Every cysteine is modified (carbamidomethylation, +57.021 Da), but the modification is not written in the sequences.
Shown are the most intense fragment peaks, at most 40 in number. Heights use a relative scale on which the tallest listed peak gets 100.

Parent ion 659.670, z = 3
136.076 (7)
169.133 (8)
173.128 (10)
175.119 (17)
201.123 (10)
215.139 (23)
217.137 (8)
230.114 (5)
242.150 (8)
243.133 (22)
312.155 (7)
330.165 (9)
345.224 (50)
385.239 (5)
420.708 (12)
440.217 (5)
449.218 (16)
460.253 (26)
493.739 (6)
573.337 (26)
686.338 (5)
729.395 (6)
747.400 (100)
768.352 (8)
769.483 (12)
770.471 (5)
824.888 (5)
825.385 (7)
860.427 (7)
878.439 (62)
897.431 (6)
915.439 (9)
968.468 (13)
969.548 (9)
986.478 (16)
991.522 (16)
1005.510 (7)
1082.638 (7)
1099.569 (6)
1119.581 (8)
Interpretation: LESIQDATGALMSSLDGLR, secure
Modified residues: none | Formula: C82H141N23O31S | Calculated mass: 1975.9885 Da | Share of listed intensity explained: 79% | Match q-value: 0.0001 | Species: Psylliodes chrysocephalus
Matched peaks:
- int. SI-CO, 173.128
- y(1), 175.119
- int. SI, 201.123
- a(2), 215.139
- int. ATG, 230.114
- int. IQ, 242.150
- b(2), 243.133
- b(3)-H2O, 312.155
- b(3), 330.165
- y(3), 345.224
- y(4), 460.253
- y(5), 573.337
- b(6), 686.338
- y(7)-H2O, 729.395
- y(7), 747.400
- y(8)-H2O, 860.427
- y(8), 878.439
- b(9)-H2O, 897.431
- b(9), 915.439
- b(10)-H2O, 968.468
- b(10), 986.478
- y(9), 991.522
- b(11), 1099.569
- y(11), 1119.581

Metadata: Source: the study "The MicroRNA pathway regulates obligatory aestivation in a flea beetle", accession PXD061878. Organism: Psylliodes chrysocephalus. Conditions of this sample: material: whole body, adult females (pool of 4). Digestion: trypsin. Mass spectrometer: Q Exactive. Fragmentation method: HCD.